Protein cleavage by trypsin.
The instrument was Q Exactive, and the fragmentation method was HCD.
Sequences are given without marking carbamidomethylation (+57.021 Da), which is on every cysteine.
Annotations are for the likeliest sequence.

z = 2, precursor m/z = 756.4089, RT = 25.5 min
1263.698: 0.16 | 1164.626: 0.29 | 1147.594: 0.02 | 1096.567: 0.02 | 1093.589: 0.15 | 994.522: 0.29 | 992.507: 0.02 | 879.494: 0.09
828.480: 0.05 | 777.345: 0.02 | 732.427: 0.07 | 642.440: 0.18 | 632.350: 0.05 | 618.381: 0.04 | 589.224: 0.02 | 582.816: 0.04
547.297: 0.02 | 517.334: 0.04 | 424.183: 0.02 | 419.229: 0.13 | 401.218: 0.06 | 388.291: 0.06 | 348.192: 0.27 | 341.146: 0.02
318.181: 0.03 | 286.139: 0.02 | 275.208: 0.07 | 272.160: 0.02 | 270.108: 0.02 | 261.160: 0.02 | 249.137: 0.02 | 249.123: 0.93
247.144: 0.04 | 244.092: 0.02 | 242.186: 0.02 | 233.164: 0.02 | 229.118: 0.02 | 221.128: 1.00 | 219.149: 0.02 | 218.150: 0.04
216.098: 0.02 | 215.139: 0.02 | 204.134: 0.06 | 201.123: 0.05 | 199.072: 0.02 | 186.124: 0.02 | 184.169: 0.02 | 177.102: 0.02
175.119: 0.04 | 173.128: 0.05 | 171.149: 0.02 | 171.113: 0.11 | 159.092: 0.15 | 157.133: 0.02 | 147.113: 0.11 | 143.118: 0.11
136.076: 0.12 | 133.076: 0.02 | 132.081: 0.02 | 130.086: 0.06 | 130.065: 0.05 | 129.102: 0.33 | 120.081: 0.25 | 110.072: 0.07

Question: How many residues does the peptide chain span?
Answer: Length: 13 residues.

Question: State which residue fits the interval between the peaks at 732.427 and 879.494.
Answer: A gap of 147.067 fits phenylalanine (F), residue mass 147.068.

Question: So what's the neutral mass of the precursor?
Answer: 1510.803 Da; that is (m/z − 1.00728) times 2.

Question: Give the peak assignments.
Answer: 147.113 [y1 +K], 275.208 [y2 +K], 388.291 [y3 +L], 517.334 [y4 +E], 618.381 [y5 +T], 732.427 [y6 +N], 879.494 [y7 +F], 994.522 [y8 +D], 1093.589 [y9 +V], 547.297 [y9^2], 1164.626 [y10 +A], 582.816 [y10^2], 1263.698 [y11 +V], 632.350 [y11^2], 249.123 [b2 +TF], 348.192 [b3 +V], 419.229 [b4 +A], 129.102 [y1-18], 130.086 [y1-17], 1147.594 [y10-17], 401.218 [b4-18], 221.128 [a2], 143.118 [internal-VA-28], 171.113 [internal-VA], 216.098 [internal-NT], 219.149 [internal-FV-28], 242.186 [internal-LK], 247.144 [internal-FV], 286.139 [internal-AVD], 318.181 [internal-FVA], 120.081 [immonium F]

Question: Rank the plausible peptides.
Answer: TFVAVDFNTELKK (99%)

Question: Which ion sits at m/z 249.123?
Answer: Ion b2 is the peak at m/z 249.123: the first 2 residues (TF), charge 1+.

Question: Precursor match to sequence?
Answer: Since the calculated m/z is 756.4088, the error works out to +0.1 ppm.